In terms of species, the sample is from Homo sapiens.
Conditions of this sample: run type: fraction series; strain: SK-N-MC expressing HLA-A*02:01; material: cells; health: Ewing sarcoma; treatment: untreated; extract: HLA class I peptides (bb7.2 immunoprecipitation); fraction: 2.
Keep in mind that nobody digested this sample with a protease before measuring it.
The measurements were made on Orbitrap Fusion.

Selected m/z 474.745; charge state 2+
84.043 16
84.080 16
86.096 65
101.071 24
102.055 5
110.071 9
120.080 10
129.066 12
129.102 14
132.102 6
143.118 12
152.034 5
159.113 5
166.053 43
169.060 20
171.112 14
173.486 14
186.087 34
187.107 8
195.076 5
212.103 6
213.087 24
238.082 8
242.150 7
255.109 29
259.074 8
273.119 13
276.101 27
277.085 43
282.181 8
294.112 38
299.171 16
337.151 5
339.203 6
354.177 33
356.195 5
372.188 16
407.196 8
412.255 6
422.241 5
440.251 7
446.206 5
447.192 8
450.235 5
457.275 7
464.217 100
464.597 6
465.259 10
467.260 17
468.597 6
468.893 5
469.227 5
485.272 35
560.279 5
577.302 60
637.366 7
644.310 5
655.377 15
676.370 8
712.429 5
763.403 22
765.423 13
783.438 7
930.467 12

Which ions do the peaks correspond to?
{"y1 +M(+15.99)": 166.053, "y2 +Q": 294.112, "y3 +L": 407.196, "y4 +G": 464.217, "y5 +I": 577.302, "y6 +V": 676.370, "y7 +S": 763.403, "b2 +GQ": 186.087, "b3 +S": 273.119, "b4 +V": 372.188, "b5 +I": 485.272, "b7 +GL": 655.377, "b8 +Q": 783.438, "y1-CH4SO": 102.055, "y2-H2O": 276.101, "y2-NH3": 277.085, "y4-H2O": 446.206, "y4-NH3": 447.192, "y5-NH3": 560.279, "b2-NH3": 169.060, "b3-H2O": 255.109, "b4-H2O": 354.177, "b5-H2O": 467.260, "b7-H2O": 637.366, "b8-H2O": 765.423, "a5": 457.275, "IG-CO internal": 143.118, "SV-CO internal": 159.113, "IG internal": 171.112, "SV internal": 187.107, "LQ internal": 242.150, "GLQ internal": 299.171, "IGLQ internal": 412.255, "imm Q-NH3": 84.043, "imm L/I": 86.096, "imm Q": 101.071}

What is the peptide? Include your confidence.
GQSVIGLQM(+15.99)
Confidence: firm

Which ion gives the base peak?
The peak at m/z 464.217 is assigned to y4, which represents the last 4 residues (GLQM), charge 1+.

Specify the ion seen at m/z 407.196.
What appears at m/z 407.196 is y3, namely the last 3 residues (LQM), charge 1+.